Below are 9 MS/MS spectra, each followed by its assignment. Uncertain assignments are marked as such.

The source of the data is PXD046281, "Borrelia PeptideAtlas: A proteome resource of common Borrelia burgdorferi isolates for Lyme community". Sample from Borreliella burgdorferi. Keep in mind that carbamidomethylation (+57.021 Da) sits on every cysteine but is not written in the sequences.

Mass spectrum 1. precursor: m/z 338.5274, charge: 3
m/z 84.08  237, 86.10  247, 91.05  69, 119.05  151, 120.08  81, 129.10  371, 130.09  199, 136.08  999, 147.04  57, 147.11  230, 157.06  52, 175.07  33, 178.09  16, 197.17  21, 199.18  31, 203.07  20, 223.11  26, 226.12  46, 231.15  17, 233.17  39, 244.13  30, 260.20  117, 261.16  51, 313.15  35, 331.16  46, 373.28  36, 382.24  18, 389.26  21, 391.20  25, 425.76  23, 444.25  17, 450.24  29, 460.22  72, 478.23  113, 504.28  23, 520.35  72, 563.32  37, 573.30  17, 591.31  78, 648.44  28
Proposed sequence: YSN[Deamidated]KFIIK
Confidence: firm
Peak annotations:
m/z 84.08  237 <immonium K-NH3>, 86.10  247 <immonium L/I>, 91.05  69 <n/a>, 119.05  151 <n/a>, 120.08  81 <immonium F>, 129.10  371 <y1-H2O>, 130.09  199 <y1-NH3>, 136.08  999 <immonium Y>, 147.04  57 <n/a>, 147.11  230 <y1>, 157.06  52 <n/a>, 175.07  33 <int SN[Deamidated]-CO>, 178.09  16 <n/a>, 197.17  21 <n/a>, 199.18  31 <n/a>, 203.07  20 <int SN[Deamidated]>, 223.11  26 <a2>, 226.12  46 <n/a>, 231.15  17 <n/a>, 233.17  39 <int FI-CO>, 244.13  30 <int N[Deamidated]K>, 260.20  117 <y2>, 261.16  51 <int FI>, 313.15  35 <int SN[Deamidated]K-H2O>, 331.16  46 <int SN[Deamidated]K>, 373.28  36 <y3>, 382.24  18 <y6^2+>, 389.26  21 <int KFI>, 391.20  25 <int N[Deamidated]KF>, 425.76  23 <y7^2+>, 444.25  17 <n/a>, 450.24  29 <n/a>, 460.22  72 <n/a>, 478.23  113 <int SN[Deamidated]KF>, 504.28  23 <int N[Deamidated]KFI>, 520.35  72 <y4>, 563.32  37 <n/a>, 573.30  17 <n/a>, 591.31  78 <n/a>, 648.44  28 <y5>

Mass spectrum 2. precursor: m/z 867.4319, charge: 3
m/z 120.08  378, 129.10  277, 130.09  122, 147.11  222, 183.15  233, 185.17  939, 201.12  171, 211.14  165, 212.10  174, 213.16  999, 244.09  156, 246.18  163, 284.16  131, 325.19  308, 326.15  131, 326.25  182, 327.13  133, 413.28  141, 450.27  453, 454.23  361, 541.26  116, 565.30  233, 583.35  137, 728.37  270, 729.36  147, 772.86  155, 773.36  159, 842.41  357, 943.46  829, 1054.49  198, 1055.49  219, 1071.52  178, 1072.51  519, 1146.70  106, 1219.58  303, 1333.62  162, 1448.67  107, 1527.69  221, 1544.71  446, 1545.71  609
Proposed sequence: no reliable match

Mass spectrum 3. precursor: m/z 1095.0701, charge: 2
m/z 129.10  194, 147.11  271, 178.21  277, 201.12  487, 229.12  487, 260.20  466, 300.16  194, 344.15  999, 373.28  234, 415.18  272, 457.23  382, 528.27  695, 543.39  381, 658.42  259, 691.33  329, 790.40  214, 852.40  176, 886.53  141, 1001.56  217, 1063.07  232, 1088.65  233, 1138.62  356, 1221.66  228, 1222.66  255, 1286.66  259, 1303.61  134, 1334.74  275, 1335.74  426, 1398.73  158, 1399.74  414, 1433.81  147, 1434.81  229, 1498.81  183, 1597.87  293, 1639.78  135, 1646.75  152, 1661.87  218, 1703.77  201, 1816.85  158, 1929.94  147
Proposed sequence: DIDLAYVLM[Oxidation]HDLDN[Deamidated]GILIK with an M+1 precursor
Confidence: firm
Peak annotations:
m/z 129.10  194 <y1-H2O>, 147.11  271 <y1>, 178.21  277 <n/a>, 201.12  487 <a2>, 229.12  487 <b2>, 260.20  466 <y2>, 300.16  194 <int DLA>, 344.15  999 <b3>, 373.28  234 <y3>, 415.18  272 <n/a>, 457.23  382 <b4>, 528.27  695 <b5>, 543.39  381 <y5>, 658.42  259 <y6>, 691.33  329 <b6>, 790.40  214 <b7>, 852.40  176 <n/a>, 886.53  141 <y8>, 1001.56  217 <y9>, 1063.07  232 <n/a>, 1088.65  233 <n/a>, 1138.62  356 <y10>, 1221.66  228 <y11-CH4SO>, 1222.66  255 <y11-CH4SO iso1>, 1286.66  259 <n/a>, 1303.61  134 <n/a>, 1334.74  275 <y12-CH4SO>, 1335.74  426 <y12-CH4SO iso1>, 1398.73  158 <y12>, 1399.74  414 <y12 iso1>, 1433.81  147 <y13-CH4SO>, 1434.81  229 <y13-CH4SO iso1>, 1498.81  183 <n/a>, 1597.87  293 <n/a>, 1639.78  135 <n/a>, 1646.75  152 <n/a>, 1661.87  218 <n/a>, 1703.77  201 <n/a>, 1816.85  158 <n/a>, 1929.94  147 <n/a>

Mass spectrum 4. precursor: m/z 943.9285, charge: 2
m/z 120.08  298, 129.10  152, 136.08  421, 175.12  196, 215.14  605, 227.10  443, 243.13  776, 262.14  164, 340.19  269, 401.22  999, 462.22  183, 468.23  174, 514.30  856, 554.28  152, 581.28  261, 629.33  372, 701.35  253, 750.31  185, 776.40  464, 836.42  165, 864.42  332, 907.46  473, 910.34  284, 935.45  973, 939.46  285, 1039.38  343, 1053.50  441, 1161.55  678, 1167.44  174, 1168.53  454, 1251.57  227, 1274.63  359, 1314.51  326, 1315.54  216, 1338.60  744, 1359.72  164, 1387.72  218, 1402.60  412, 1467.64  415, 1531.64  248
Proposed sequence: ELLESM[Oxidation]DNYFDLPER
Confidence: firm
Peak annotations:
m/z 120.08  298 <immonium F>, 129.10  152 <n/a>, 136.08  421 <immonium Y>, 175.12  196 <y1>, 215.14  605 <a2>, 227.10  443 <int PE>, 243.13  776 <b2>, 262.14  164 <n/a>, 340.19  269 <int LPE>, 401.22  999 <y3>, 462.22  183 <n/a>, 468.23  174 <n/a>, 514.30  856 <y4>, 554.28  152 <b5-H2O>, 581.28  261 <n/a>, 629.33  372 <y5>, 701.35  253 <n/a>, 750.31  185 <n/a>, 776.40  464 <y6>, 836.42  165 <n/a>, 864.42  332 <n/a>, 907.46  473 <n/a>, 910.34  284 <n/a>, 935.45  973 <n/a>, 939.46  285 <y7>, 1039.38  343 <n/a>, 1053.50  441 <y8>, 1161.55  678 <n/a>, 1167.44  174 <n/a>, 1168.53  454 <y9>, 1251.57  227 <y10-CH4SO>, 1274.63  359 <n/a>, 1314.51  326 <n/a>, 1315.54  216 <n/a>, 1338.60  744 <y11-CH4SO>, 1359.72  164 <n/a>, 1387.72  218 <n/a>, 1402.60  412 <y11>, 1467.64  415 <y12-CH4SO>, 1531.64  248 <y12>

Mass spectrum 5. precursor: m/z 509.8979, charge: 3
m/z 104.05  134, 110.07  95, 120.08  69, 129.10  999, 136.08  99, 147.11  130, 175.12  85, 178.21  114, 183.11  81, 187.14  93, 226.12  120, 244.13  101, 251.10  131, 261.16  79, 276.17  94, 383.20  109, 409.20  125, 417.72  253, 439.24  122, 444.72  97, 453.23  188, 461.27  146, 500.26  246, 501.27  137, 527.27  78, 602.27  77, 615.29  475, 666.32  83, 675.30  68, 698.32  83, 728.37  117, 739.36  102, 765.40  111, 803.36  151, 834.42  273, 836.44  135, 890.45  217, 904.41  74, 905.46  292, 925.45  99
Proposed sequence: MKDYNM[Oxidation]IDSHTR with an M+1 precursor
Confidence: good
Competing matches: M[Oxidation]KDYNMIDSHTR with an M+1 precursor, speculative
The fragments leave the site open.
Peak annotations (first sequence):
m/z 104.05  134 <immonium M>, 110.07  95 <immonium H>, 120.08  69 <n/a>, 129.10  999 <n/a>, 136.08  99 <immonium Y>, 147.11  130 <n/a>, 175.12  85 <y1>, 178.21  114 <n/a>, 183.11  81 <n/a>, 187.14  93 <n/a>, 226.12  120 <n/a>, 244.13  101 <n/a>, 251.10  131 <n/a>, 261.16  79 <n/a>, 276.17  94 <y2>, 383.20  109 <n/a>, 409.20  125 <n/a>, 417.72  253 <n/a>, 439.24  122 <n/a>, 444.72  97 <n/a>, 453.23  188 <n/a>, 461.27  146 <n/a>, 500.26  246 <y4>, 501.27  137 <y4 iso1>, 527.27  78 <n/a>, 602.27  77 <n/a>, 615.29  475 <y5>, 666.32  83 <y11-CH4SO^2+>, 675.30  68 <n/a>, 698.32  83 <y11^2+>, 728.37  117 <y6>, 739.36  102 <n/a>, 765.40  111 <n/a>, 803.36  151 <n/a>, 834.42  273 <n/a>, 836.44  135 <n/a>, 890.45  217 <n/a>, 904.41  74 <n/a>, 905.46  292 <n/a>, 925.45  99 <y8-CH4SO>

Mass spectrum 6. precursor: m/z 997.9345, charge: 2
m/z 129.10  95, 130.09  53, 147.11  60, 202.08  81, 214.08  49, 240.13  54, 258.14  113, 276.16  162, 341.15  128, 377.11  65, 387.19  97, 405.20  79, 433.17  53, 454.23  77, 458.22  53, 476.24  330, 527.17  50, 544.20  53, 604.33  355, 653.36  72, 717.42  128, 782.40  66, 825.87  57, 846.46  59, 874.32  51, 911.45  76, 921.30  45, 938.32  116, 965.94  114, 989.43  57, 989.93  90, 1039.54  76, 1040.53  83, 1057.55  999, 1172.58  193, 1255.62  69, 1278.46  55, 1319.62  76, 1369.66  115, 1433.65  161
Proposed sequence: GSSNSENM[Oxidation]DPNEIKAEEK
Confidence: firm
Peak annotations:
m/z 129.10  95 <y1-H2O>, 130.09  53 <y1-NH3>, 147.11  60 <y1>, 202.08  81 <int SN>, 214.08  49 <b3-H2O>, 240.13  54 <n/a>, 258.14  113 <y2-H2O>, 276.16  162 <y2>, 341.15  128 <int PNE>, 377.11  65 <int NM[Oxidation]D>, 387.19  97 <y3-H2O>, 405.20  79 <y3>, 433.17  53 <b5>, 454.23  77 <int PNEI>, 458.22  53 <y4-H2O>, 476.24  330 <y4>, 527.17  50 <n/a>, 544.20  53 <b6-H2O>, 604.33  355 <y5>, 653.36  72 <int PNEIKA>, 717.42  128 <y6>, 782.40  66 <n/a>, 825.87  57 <n/a>, 846.46  59 <y7>, 874.32  51 <b9-CH4SO>, 911.45  76 <n/a>, 921.30  45 <n/a>, 938.32  116 <b9>, 965.94  114 <precursor-CH4SO^2+>, 989.43  57 <precursor-NH3^2+>, 989.93  90 <precursor-NH3^2+ iso1>, 1039.54  76 <y9-H2O>, 1040.53  83 <y9-NH3>, 1057.55  999 <y9>, 1172.58  193 <y10>, 1255.62  69 <y11-CH4SO>, 1278.46  55 <b12>, 1319.62  76 <y11>, 1369.66  115 <y12-CH4SO>, 1433.65  161 <y12>

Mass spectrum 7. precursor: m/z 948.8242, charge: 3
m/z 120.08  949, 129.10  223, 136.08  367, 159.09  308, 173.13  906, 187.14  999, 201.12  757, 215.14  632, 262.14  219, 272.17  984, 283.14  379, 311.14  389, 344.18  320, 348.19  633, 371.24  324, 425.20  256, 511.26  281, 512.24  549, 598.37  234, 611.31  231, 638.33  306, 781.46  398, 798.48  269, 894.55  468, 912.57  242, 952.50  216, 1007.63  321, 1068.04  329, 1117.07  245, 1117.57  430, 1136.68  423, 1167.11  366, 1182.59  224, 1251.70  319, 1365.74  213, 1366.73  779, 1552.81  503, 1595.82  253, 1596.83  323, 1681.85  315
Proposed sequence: SLFYVVTN[Deamidated]SHVVDKATELEVVSYDK with an M+1 precursor
Confidence: fair
Competing matches: SLFYVVTNSHVVDKATELEVVSYDK with an M+2 precursor, speculative
The extra dalton could be deamidation or an isotope peak.
Peak annotations (first sequence):
m/z 120.08  949 <immonium F>, 129.10  223 <y1-H2O>, 136.08  367 <immonium Y>, 159.09  308 <n/a>, 173.13  906 <a2>, 187.14  999 <n/a>, 201.12  757 <b2>, 215.14  632 <n/a>, 262.14  219 <y2>, 272.17  984 <n/a>, 283.14  379 <int FY-CO>, 311.14  389 <int FY>, 344.18  320 <int TEL>, 348.19  633 <b3>, 371.24  324 <n/a>, 425.20  256 <y3>, 511.26  281 <b4>, 512.24  549 <y4>, 598.37  234 <n/a>, 611.31  231 <y5>, 638.33  306 <n/a>, 781.46  398 <n/a>, 798.48  269 <n/a>, 894.55  468 <n/a>, 912.57  242 <n/a>, 952.50  216 <y8>, 1007.63  321 <n/a>, 1068.04  329 <y19^2+>, 1117.07  245 <b20^2+>, 1117.57  430 <y20^2+>, 1136.68  423 <n/a>, 1167.11  366 <y21^2+>, 1182.59  224 <y10>, 1251.70  319 <n/a>, 1365.74  213 <n/a>, 1366.73  779 <n/a>, 1552.81  503 <n/a>, 1595.82  253 <y14>, 1596.83  323 <y14 iso1>, 1681.85  315 <n/a>

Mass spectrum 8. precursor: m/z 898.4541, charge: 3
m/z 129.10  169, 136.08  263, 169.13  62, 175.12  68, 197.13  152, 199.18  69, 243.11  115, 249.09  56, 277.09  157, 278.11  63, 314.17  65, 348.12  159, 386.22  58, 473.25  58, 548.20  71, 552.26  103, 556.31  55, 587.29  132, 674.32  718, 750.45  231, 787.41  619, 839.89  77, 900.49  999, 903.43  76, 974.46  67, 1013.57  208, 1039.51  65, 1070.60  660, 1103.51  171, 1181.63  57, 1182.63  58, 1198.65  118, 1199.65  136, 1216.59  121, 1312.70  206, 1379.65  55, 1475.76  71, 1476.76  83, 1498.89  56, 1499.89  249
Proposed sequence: no peptide assigned

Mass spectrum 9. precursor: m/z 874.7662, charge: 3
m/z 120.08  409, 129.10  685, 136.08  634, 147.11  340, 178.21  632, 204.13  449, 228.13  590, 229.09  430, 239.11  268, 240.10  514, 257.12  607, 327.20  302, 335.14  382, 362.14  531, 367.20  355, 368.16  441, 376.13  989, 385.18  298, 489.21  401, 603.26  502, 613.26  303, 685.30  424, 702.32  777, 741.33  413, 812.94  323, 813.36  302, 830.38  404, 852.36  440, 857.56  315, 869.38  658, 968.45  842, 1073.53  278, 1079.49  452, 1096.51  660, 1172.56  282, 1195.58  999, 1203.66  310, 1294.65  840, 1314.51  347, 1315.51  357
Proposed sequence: NNM[Oxidation]INVQQQQIVVQVQQDMYGK with an M+1 precursor
Confidence: good
Peak annotations:
m/z 120.08  409 <n/a>, 129.10  685 <y1-H2O>, 136.08  634 <immonium Y>, 147.11  340 <y1>, 178.21  632 <n/a>, 204.13  449 <y2>, 228.13  590 <int IN>, 229.09  430 <b2>, 239.11  268 <n/a>, 240.10  514 <n/a>, 257.12  607 <int QQ>, 327.20  302 <int INV>, 335.14  382 <n/a>, 362.14  531 <n/a>, 367.20  355 <y3>, 368.16  441 <n/a>, 376.13  989 <b3>, 385.18  298 <int QQQ>, 489.21  401 <b4>, 603.26  502 <b5>, 613.26  303 <y5>, 685.30  424 <b6-NH3>, 702.32  777 <b6>, 741.33  413 <y6>, 812.94  323 <n/a>, 813.36  302 <b7-NH3>, 830.38  404 <b7>, 852.36  440 <y7-NH3>, 857.56  315 <n/a>, 869.38  658 <y7>, 968.45  842 <y8>, 1073.53  278 <n/a>, 1079.49  452 <y9-NH3>, 1096.51  660 <y9>, 1172.56  282 <n/a>, 1195.58  999 <y10>, 1203.66  310 <n/a>, 1294.65  840 <y11>, 1314.51  347 <n/a>, 1315.51  357 <n/a>